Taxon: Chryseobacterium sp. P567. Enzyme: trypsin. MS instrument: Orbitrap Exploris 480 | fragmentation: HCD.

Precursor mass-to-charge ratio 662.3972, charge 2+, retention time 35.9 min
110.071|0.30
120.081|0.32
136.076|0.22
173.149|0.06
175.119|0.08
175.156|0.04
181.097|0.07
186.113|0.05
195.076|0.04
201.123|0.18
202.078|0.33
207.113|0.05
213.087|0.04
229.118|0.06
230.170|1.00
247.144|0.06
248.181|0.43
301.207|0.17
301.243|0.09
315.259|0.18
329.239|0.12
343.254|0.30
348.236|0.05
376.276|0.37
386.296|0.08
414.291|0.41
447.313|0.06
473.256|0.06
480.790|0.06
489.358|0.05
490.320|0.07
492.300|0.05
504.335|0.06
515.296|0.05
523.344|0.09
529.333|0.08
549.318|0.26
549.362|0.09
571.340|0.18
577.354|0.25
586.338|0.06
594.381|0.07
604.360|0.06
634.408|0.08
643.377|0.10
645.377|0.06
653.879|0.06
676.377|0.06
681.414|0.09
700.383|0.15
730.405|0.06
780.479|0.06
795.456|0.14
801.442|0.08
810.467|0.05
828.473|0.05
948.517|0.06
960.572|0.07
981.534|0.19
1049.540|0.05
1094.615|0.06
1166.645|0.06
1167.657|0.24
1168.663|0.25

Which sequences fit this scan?
[TMT6plex]-LWNSAFK[TMT6plex] [99%]

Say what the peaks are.
- immonium F, 120.081
- intact tag, 230.170
- a_1, 315.259
- b_1, 343.254
- y_1, 376.276
- y_2, 523.344
- b_2, 529.333
- y_3-17, 577.354
- y_3, 594.381
- b_3, 643.377
- precursor-17^2, 653.879
- y_4, 681.414
- b_4, 730.405
- y_5, 795.456
- b_5, 801.442
- b_6, 948.517
- y_6, 981.534

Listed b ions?
b1, b2, b3, b4, b5 and b6.

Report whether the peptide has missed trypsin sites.
No, none.

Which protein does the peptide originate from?
Cytochrome C (EG352_11855, A0AAD0YVY3, Chryseobacterium indologenes), residues 86 to 92; number of other genes with the same peptide: 5.

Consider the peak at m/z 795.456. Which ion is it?
mz=795.456; ion=y_5; description=the last 5 residues (NSAFK), charge 1+